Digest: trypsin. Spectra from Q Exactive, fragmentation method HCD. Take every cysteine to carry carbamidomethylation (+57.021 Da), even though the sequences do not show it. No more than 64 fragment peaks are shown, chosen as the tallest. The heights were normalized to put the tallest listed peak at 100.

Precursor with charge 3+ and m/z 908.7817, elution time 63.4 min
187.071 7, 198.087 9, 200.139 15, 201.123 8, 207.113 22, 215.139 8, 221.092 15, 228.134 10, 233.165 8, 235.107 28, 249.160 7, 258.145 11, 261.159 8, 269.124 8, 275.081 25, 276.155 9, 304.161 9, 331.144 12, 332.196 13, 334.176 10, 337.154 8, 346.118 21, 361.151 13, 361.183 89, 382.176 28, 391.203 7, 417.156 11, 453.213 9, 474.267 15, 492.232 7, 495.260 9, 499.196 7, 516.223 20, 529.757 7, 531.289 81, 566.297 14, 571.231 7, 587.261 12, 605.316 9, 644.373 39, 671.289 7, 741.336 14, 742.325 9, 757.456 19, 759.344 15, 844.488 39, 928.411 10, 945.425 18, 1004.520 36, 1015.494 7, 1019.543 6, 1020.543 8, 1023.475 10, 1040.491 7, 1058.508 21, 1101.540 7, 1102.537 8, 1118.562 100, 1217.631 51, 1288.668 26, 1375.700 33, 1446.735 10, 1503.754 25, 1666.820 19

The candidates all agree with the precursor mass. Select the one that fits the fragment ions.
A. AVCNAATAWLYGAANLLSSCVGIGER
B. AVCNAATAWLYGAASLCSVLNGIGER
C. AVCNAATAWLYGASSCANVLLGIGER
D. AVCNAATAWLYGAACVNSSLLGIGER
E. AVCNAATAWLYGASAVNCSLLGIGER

Candidate E.

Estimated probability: 0.99
Fragment ions: y10 = 1118.562, y3 = 361.183, y5 = 531.289, y11 = 1217.631, y6 = 644.373, y8 = 844.488, y9 = 1004.520, y13 = 1375.700, y12 = 1288.668, y15 = 1503.754, internal CN = 275.081, b10 = 1058.508, internal CNA = 346.118, b5 = 516.223, y7 = 757.456, y16 = 1666.820, b9 = 945.425, b8 = 759.344, internal YG = 221.092, y4 = 474.267, b8-H2O = 741.336, internal CSL = 361.151, b3 = 331.144, b6 = 587.261, internal SAV = 258.145, internal CNAA = 417.156, internal GIG = 228.134, internal LYG = 334.176, y14 = 1446.735, y2 = 304.161, b8-NH3 = 742.325, internal SL = 201.123, y10-NH3 iso1 = 1102.537, b10-H2O = 1040.491, b5-NH3 = 499.196, y10-NH3 = 1101.540, internal GE = 187.071